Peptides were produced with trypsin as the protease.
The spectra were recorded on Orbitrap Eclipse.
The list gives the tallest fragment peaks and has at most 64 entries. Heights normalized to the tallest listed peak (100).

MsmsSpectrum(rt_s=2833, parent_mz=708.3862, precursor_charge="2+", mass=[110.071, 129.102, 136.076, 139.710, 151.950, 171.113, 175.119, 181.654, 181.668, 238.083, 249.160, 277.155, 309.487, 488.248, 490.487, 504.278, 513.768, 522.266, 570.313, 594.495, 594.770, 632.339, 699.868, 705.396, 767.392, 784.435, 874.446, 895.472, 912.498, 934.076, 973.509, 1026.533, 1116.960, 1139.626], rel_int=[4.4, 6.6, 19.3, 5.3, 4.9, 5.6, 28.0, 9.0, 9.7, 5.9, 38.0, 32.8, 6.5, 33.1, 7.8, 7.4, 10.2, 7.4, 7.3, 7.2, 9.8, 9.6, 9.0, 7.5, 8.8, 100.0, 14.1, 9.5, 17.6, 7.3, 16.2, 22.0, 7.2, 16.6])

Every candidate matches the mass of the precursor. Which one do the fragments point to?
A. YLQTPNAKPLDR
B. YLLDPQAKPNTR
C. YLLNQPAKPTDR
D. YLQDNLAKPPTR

Choose C, YLLNQPAKPTDR. The matched b and y ions number 4 for A, 6 for B, 11 for C and 4 for D.

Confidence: 0.99
Ions assigned:
m/z 175.119: y1
m/z 488.248: y4
m/z 784.435: y7
m/z 912.498: y8
m/z 1026.533: y9
m/z 513.768: y9^2
m/z 1139.626: y10
m/z 570.313: y10^2
m/z 277.155: b2
m/z 504.278: b4
m/z 632.339: b5
m/z 767.392: y7-NH3
m/z 895.472: y8-NH3
m/z 249.160: a2
m/z 699.868: precursor-NH3^2
m/z 136.076: imm. Y